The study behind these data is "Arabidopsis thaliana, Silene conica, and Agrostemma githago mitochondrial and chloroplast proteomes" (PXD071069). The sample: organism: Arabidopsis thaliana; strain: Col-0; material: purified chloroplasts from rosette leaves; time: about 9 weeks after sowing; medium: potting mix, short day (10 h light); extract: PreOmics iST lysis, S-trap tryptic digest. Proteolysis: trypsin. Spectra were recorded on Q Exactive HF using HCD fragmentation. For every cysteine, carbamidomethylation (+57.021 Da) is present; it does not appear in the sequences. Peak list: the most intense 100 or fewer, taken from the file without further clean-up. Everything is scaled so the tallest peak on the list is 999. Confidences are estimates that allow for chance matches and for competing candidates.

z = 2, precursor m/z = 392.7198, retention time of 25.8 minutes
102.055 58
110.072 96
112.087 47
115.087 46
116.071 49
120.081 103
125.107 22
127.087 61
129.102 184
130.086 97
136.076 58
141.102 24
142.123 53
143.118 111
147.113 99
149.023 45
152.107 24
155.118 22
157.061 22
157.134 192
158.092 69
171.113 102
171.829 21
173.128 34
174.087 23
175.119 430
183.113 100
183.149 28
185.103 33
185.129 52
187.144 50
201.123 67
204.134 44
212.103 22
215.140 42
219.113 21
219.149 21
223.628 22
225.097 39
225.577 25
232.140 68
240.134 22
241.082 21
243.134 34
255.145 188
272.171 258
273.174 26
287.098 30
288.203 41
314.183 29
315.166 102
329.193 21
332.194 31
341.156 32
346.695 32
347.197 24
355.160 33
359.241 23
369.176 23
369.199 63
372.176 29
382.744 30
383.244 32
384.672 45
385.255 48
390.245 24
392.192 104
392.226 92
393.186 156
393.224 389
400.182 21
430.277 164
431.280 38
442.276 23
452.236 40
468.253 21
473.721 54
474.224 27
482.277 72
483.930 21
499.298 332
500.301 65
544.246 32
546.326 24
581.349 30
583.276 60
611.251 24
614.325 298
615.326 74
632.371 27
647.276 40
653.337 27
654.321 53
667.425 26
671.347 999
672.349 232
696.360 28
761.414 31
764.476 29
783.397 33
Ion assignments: y1 +R (175.119) | y2 +P (272.171) | y3 +L (385.255) | y4 +N (499.298) | y5 +D (614.325) | y6 +G (671.347) | b2 +LG (171.113) | b4 +DN (400.182) | y1-NH3 (158.092) | y2-NH3 (255.145) | y6-H2O (653.337) | y6-NH3 (654.321) | a2 (143.118) | int GDN (287.098) | R-NH3 immonium (112.087) | y2 13C (273.174) | y4 13C (500.301) | y5 13C (615.326) | y6 13C (672.349)
ID: LGDNLPR
How sure: secure, 99%
Also possible: n/a
PTMs: none; Formula: C33H57N11O11; Monoisotopic mass: 783.4239 Da; Bond coverage: 6 of 6; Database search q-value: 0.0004; Measured neutral mass: 783.425 Da; Order not shown by the fragments: none